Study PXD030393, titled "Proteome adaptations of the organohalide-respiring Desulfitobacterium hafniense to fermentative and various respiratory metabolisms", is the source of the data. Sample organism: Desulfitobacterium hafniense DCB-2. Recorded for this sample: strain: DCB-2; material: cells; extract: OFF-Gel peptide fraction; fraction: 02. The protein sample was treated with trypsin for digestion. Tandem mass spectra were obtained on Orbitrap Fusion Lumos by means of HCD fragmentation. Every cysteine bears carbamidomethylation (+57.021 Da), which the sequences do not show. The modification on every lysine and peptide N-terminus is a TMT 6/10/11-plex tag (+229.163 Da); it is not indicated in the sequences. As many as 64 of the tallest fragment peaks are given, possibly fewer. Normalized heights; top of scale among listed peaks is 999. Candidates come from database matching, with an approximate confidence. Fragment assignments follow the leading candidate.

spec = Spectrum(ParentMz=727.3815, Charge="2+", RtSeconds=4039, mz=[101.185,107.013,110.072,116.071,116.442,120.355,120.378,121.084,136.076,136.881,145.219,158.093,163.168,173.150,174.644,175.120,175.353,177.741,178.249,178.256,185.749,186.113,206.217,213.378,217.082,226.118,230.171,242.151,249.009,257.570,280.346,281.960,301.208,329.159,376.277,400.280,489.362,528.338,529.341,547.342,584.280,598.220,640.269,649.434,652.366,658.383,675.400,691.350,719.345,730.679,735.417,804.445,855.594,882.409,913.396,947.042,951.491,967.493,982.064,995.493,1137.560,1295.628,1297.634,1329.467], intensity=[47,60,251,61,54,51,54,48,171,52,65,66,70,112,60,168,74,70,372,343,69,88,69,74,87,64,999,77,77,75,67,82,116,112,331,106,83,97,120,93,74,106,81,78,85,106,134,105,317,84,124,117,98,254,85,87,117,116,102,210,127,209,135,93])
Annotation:
175.12 y1 +R
735.42 y6
951.49 y8 +SE
1137.56 y10 +GE
719.35 b5
882.41 b6 +Y
995.49 b7 +L
158.09 y1-NH3
329.16 y3-NH3
691.35 a5
967.49 a7
136.08 Y immonium
230.17 cleaved tag
Ranked matches:
  SGESEYLINGR: 99%
Molecular formula: C59[13C]4H101N16[15N]O22
Precursor mass error: +5.0 ppm
Bond coverage: 6 of 10
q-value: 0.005
Source protein: Uncharacterized protein (Dhaf_3277, B8G2E5)
Species: Desulfitobacterium hafniense
Measured neutral mass: 1452.748 Da